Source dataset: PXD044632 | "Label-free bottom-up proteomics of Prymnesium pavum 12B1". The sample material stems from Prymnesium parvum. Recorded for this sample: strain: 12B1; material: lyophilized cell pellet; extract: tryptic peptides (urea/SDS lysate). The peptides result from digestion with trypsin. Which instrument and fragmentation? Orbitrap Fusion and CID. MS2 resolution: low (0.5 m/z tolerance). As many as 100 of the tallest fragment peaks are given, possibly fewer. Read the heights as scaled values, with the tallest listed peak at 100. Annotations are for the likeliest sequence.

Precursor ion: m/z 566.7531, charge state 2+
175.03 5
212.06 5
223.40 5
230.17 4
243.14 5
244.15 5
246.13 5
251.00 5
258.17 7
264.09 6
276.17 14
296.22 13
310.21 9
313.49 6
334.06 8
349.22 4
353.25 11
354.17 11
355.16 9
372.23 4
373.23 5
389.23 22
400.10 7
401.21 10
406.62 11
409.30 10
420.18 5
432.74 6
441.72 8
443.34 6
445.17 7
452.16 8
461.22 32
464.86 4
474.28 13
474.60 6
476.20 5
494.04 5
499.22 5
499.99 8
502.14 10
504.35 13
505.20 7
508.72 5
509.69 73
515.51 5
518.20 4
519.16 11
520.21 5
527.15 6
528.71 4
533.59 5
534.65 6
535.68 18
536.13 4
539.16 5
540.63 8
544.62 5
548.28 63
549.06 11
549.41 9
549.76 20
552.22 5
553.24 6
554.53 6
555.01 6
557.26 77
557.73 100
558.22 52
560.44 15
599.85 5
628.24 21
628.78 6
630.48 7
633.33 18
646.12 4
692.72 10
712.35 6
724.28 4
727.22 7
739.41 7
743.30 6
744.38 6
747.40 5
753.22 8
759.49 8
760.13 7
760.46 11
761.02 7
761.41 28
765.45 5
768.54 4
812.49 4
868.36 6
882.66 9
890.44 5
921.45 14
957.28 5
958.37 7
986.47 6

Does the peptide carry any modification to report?
Yes, carbamidomethylation on C3.

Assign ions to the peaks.
- 276.17: y2 +TR
- 389.23: y3 +I
- 504.35: y4 +D
- 633.33: y5 +E
- 761.41: y6 +Q
- 921.45: y7 +C[+57.0215]
- 461.22: y7++
- 509.69: y8++ +P
- 212.06: b2 +NP
- 958.37: b8
- 258.17: y2-H2O
- 354.17: b3-H2O
- 727.22: b6-NH3
- 557.73: precursor-H2O++

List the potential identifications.
1. NPC[+57.0215]QEDITR - 0.99

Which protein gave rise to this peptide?
Uncharacterized protein (AB1Y20_001193, A0AB34KBU5), residues 48 to 56.

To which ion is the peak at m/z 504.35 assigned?
m/z 504.35 corresponds to y4, i.e. the last 4 residues (DITR), charge 1+.

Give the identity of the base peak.
The ion precursor-H2O++ gives the peak at m/z 557.73; it corresponds to the whole peptide after loss of water.

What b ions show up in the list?
b2 and b8.